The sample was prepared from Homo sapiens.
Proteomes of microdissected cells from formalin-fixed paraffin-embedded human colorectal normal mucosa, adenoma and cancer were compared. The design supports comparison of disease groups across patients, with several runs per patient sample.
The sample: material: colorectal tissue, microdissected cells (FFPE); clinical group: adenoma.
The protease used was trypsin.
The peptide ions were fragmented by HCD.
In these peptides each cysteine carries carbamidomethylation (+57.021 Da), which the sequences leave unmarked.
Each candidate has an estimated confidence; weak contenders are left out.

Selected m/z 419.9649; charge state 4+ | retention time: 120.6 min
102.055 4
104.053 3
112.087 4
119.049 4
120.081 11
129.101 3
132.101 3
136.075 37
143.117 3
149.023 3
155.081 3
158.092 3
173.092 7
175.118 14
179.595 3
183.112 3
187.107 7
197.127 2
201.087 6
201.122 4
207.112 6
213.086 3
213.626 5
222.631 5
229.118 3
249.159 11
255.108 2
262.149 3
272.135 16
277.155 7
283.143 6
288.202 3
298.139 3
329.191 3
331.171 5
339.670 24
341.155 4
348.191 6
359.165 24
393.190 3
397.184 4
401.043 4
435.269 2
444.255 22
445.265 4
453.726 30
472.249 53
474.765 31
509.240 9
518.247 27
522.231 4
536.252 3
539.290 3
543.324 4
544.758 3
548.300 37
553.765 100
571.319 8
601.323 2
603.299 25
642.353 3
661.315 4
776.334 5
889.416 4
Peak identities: 175.118 -> y1, 262.149 -> y2, 393.190 -> y3, 522.231 -> y4, 339.670 -> y5++, 397.184 -> y6++, 453.726 -> y7++, 518.247 -> y8++, 553.765 -> y9++, 603.299 -> y10++, 272.135 -> b2, 359.165 -> b3, 472.249 -> b4, 571.319 -> b5, 642.353 -> b6, 158.092 -> y1-NH3, 776.334 -> y6-NH3, 889.416 -> y7-NH3, 509.240 -> y8-H2O++, 544.758 -> y9-H2O++, 255.108 -> b2-NH3, 341.155 -> b3-H2O, 277.155 -> b5-H2O++, 331.171 -> a3, 444.255 -> a4, 543.324 -> a5, 173.092 -> internal-AE-CO, 183.112 -> internal-SI-H2O, 201.087 -> internal-AE, 201.122 -> internal-SI, 229.118 -> internal-LD, 102.055 -> E immonium, 104.053 -> M immonium, 112.087 -> R-NH3 immonium
Sequence: RDSIVAELDREMSR
ID confidence: high, 99%
PTMs: none; Elemental formula: C67H117N23O25S; Precursor error: -0.4 ppm; Matched intensity: 67%; Bond coverage: 12 of 13; From protein: Coatomer subunit epsilon (COPE, O14579); Residues: 97-110; Organism: Homo sapiens